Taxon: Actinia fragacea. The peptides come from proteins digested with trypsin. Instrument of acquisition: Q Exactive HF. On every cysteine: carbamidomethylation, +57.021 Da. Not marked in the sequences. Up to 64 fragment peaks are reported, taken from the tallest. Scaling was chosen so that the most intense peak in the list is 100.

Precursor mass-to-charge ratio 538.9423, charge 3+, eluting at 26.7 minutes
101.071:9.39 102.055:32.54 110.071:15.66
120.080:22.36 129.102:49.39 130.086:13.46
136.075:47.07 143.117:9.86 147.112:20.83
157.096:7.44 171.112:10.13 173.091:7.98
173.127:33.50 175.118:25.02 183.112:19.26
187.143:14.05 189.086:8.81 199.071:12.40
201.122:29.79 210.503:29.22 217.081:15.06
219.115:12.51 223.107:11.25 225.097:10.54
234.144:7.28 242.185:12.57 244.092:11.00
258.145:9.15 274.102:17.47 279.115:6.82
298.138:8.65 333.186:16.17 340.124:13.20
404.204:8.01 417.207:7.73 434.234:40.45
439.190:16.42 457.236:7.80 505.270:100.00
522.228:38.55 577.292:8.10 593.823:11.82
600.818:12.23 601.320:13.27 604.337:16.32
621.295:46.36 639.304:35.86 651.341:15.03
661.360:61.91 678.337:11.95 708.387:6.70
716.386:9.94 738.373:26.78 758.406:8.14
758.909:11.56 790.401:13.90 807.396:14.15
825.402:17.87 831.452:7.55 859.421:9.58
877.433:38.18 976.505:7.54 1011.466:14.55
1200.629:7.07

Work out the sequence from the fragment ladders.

With a charge of 3+, the precursor at m/z 538.9423 amounts to 1613.805 Da as a neutral molecule.

From a start of water plus a proton (19.018), the y ions read from the C-terminal end:
y1 175.118: +156.100 = R
y3 333.186: +158.068 = a gap consistent with A + S, or G + T
y4 434.234: +101.048 = T
y5 505.270: +71.036 = A
y6 604.337: +99.067 = V
y7 661.360: +57.023 = G
y8 790.401: +129.041 = E
y9 877.433: +87.032 = S
y10 976.505: +99.072 = V
Between the last y ion and the whole peptide (MH+): 638.31 = a stretch of undetermined residues

The b series is read from the N-terminus and starts from a proton (1.007):
b2 225.097: +224.090 = a gap consistent with H + S
b3 340.124: +115.027 = D
b4 439.190: +99.066 = V
b6 639.304: +200.114 = a gap consistent with L/I + S, or T + V
b7 738.373: +99.069 = V
b8 825.402: +87.029 = S
b ion 1011.466: +186.064 = a gap consistent with W, or A + D, or E + G

The steps fix (224.090 Da)DV(200.114 Da)VSEGVAT(158.068 Da)R, where a mass stands for residues that they leave open.

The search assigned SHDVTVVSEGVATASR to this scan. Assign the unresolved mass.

- SH: calculated 224.091, observed 224.090
- TV: calculated 200.116, observed 200.114
- AS: calculated 158.069, observed 158.068
Total: 1613.801 Da calculated, 1613.805 Da from the precursor.

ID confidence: 99%
Fragment assignments:
- 102.055: E immonium
- 110.071: H immonium
- 129.102: int GV-28
- 143.117: int VA-28
- 157.096: int GV
- 171.112: int VA
- 173.091: int AT
- 173.127: int VT-28
- 175.118: y1
- 183.112: int VT-18
- 189.086: int SE-28
- 199.071: int SE-18
- 201.122: int VT
- 217.081: int SE
- 225.097: b2
- 274.102: int SEG
- 333.186: y3
- 340.124: b3
- 404.204: b8-18(2+)
- 417.207: y4-17
- 434.234: y4
- 439.190: b4
- 505.270: y5
- 522.228: b5-18
- 604.337: y6
- 621.295: b6-18
- 639.304: b6
- 661.360: y7
- 738.373: b7
- 790.401: y8
- 807.396: b8-18
- 825.402: b8
- 859.421: y9-18
- 877.433: y9
- 976.505: y10
- 1011.466: b10